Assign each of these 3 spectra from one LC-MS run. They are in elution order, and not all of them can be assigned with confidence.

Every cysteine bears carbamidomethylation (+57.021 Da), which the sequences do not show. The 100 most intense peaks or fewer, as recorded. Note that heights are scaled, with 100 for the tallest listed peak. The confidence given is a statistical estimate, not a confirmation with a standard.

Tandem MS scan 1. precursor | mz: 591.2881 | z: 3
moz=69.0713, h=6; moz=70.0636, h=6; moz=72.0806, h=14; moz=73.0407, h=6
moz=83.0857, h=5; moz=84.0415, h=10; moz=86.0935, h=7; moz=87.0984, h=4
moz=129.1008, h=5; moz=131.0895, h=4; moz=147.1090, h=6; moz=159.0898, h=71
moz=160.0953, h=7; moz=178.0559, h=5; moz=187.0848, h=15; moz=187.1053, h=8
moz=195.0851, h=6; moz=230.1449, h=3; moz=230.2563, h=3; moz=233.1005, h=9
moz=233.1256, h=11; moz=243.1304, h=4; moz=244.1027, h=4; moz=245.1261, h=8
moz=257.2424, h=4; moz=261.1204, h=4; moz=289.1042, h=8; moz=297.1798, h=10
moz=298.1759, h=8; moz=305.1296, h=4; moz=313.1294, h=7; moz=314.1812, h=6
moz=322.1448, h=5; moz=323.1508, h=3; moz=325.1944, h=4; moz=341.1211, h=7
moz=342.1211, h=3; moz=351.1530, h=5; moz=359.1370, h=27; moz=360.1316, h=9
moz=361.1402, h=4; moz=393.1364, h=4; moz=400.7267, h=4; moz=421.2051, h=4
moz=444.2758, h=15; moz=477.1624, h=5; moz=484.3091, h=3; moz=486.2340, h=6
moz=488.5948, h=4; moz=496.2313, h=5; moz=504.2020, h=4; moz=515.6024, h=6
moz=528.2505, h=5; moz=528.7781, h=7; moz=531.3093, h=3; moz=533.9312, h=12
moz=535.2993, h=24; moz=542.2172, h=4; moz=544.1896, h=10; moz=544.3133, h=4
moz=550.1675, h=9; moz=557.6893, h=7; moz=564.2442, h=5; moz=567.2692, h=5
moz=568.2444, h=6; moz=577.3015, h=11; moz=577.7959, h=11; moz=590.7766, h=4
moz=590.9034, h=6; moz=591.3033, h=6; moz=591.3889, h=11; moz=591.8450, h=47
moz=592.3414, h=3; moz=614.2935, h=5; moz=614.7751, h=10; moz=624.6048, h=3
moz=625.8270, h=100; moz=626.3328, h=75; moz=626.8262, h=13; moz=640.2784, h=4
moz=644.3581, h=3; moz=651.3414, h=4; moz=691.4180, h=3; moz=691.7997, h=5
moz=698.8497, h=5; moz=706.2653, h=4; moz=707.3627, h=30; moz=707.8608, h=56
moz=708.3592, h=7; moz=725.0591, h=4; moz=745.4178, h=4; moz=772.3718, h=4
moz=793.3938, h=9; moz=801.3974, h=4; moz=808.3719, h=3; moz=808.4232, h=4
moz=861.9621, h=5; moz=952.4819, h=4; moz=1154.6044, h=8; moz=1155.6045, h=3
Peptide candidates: {"DGWYPPGHGDVFPSLK": 0.90}
Elemental formula: C84H114N20O23 | Measured neutral mass: 1770.842 Da
Fragment matches: 625.8270 y12++ | 626.3328 y12++ iso1 | 159.0898 Imm-W | 707.3627 y13++ | 359.1370 b3 | 444.2758 y4 | 72.0806 Imm-V | 577.3015 y11++ | 298.1759 internal PSL | 341.1211 b3-H2O | 528.7781 y10++ | 160.0953 Imm-W iso1 | 86.0935 Imm-L/I | 70.0636 Imm-P | 129.1008 y1-H2O | 698.8497 y13-NH3++ | 342.1211 b3-H2O iso1

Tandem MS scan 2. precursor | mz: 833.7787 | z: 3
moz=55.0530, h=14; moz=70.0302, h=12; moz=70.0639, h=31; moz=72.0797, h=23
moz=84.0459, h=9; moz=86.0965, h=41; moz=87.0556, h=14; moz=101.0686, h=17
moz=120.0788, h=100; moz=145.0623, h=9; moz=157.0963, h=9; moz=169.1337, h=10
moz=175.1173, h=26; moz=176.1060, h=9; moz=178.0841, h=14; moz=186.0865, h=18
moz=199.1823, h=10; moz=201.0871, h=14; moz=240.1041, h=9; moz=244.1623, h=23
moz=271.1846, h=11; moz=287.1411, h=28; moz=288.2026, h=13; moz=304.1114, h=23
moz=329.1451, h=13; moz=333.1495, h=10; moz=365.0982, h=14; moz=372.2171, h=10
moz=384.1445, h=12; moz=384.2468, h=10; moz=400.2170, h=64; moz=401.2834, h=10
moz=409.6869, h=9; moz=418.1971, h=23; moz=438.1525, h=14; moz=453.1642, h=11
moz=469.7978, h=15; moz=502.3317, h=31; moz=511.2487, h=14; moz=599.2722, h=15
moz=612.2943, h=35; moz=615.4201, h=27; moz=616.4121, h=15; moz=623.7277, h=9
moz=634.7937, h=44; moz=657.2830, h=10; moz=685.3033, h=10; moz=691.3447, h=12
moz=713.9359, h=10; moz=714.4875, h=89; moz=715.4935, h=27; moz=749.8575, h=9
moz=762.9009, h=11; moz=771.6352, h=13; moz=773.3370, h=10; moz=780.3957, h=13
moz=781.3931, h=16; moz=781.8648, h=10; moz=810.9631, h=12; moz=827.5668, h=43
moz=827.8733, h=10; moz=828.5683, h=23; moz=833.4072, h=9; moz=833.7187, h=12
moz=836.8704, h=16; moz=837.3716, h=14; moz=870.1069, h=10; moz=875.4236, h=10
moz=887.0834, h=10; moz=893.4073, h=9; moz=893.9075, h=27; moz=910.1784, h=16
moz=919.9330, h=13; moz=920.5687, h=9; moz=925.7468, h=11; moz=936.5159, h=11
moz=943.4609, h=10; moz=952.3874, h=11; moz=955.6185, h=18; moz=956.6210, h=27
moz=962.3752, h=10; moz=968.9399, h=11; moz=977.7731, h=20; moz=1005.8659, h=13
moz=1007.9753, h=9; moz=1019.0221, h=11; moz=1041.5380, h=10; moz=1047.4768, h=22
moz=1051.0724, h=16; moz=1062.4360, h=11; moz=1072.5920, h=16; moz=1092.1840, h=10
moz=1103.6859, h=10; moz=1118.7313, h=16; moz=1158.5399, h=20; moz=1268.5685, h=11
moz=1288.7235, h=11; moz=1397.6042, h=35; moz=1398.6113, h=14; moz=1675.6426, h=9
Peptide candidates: {"TGKLPDPASTDNAEFQIVLTIIR": 0.90}
Elemental formula: C111H183N29O36 | Measured neutral mass: 2498.314 Da
Fragment matches: 120.0788 Imm-F | 714.4875 y6 | 634.7937 b13++ | 827.5668 y7 | 86.0965 Imm-L/I | 502.3317 y4 | 70.0639 Imm-P | 715.4935 y6 iso1 | 615.4201 y5 | 175.1173 y1 | 828.5683 y7 iso1 | 72.0797 Imm-V | 304.1114 internal STD | 955.6185 y8 | 469.7978 y8-NH3++ | 87.0556 Imm-N | 288.2026 y2 | 1041.5380 b20-NH3++ | 827.8733 b16-H2O++ | 401.2834 y3

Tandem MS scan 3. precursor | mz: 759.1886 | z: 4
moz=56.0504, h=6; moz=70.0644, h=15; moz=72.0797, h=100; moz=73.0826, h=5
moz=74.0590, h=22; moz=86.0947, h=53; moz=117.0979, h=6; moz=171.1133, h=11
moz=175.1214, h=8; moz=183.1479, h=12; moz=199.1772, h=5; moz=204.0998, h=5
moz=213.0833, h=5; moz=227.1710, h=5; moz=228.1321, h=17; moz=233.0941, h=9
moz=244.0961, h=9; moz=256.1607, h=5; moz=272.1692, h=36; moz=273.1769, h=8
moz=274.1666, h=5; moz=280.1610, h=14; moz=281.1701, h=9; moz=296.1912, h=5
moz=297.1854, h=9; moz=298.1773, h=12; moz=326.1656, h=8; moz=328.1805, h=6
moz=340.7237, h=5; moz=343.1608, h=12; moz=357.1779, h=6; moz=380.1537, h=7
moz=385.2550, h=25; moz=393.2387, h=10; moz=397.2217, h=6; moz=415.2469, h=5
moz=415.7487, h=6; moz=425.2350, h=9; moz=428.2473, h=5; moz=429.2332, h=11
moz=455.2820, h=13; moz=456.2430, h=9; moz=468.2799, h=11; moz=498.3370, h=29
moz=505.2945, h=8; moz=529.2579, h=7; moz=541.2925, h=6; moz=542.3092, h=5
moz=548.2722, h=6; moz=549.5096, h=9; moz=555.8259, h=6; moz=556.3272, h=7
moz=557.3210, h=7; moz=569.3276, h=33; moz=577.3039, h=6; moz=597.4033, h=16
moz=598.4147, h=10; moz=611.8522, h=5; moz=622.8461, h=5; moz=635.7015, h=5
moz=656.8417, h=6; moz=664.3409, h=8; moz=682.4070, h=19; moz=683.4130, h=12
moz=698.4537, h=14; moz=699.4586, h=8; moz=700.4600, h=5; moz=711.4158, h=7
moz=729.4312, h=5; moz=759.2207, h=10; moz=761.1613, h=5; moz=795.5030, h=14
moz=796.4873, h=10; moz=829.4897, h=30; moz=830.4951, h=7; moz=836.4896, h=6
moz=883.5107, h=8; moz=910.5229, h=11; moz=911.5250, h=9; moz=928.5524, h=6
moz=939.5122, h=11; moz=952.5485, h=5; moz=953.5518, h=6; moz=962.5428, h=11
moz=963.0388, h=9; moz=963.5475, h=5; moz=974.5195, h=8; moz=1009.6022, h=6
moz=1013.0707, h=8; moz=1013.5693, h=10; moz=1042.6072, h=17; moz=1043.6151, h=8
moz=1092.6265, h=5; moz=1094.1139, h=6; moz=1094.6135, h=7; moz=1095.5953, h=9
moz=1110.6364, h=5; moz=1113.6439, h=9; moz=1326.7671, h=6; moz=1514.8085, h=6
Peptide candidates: {"VQDLLLLDVTPLSLGIETAGGVMTVLIPR": 0.50, "VQDLLLLDVTPLSLGLETAGGVMTVLIPR": 0.50}
Mass alone cannot separate the I and L versions.
Measured neutral mass: 3032.725 Da
Fragment matches (first sequence): 72.0797 Imm-V | 86.0947 Imm-L/I | 272.1692 y2 | 569.3276 b5 | 829.4897 y7 | 498.3370 y4 | 385.2550 y3 | 74.0590 Imm-T | 682.4070 b6 | 228.1321 b2 | 1042.6072 y10 | 597.4033 y5 | 70.0644 Imm-P | 795.5030 b7 | 698.4537 y6 | 455.2820 internal DLLL | 683.4130 b6 iso1 | 298.1773 internal VTP | 343.1608 b3 | 171.1133 internal LG | 910.5229 b8 | 962.5428 y19++ | 468.2799 internal PLSLG | 429.2332 internal LDVT | 1013.5693 y20++ iso1 | 911.5250 b8 iso1 | 963.0388 y19++ iso1 | 456.2430 b4 | 1113.6439 y11 | 233.0941 internal MT | 699.4586 y6 iso1 | 1013.0707 y20++ | 1043.6151 y10 iso1 | 175.1214 y1 | 830.4951 y7 iso1 | 557.3210 y11++ | 1009.6022 b9 | 953.5518 y19-H2O++ | 357.1779 internal QDL | 928.5524 y8 | 73.0826 Imm-V iso1 | 1110.6364 b10 | 963.5475 y19++ iso2 | 1092.6265 b10-H2O | 415.2469 y7++ | 340.7237 y6-H2O++ | 428.2473 a4 | 700.4600 y6 iso2

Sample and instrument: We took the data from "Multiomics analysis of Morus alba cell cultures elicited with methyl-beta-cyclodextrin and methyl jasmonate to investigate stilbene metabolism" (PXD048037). Organism: Morus alba. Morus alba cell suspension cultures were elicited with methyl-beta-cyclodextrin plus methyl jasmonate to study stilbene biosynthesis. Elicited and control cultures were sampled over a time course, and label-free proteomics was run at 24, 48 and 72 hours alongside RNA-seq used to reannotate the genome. Peptides were produced with trypsin as the protease. Mass spectrometer 6550 iFunnel Q-TOF LC/MS, fragmentation CID.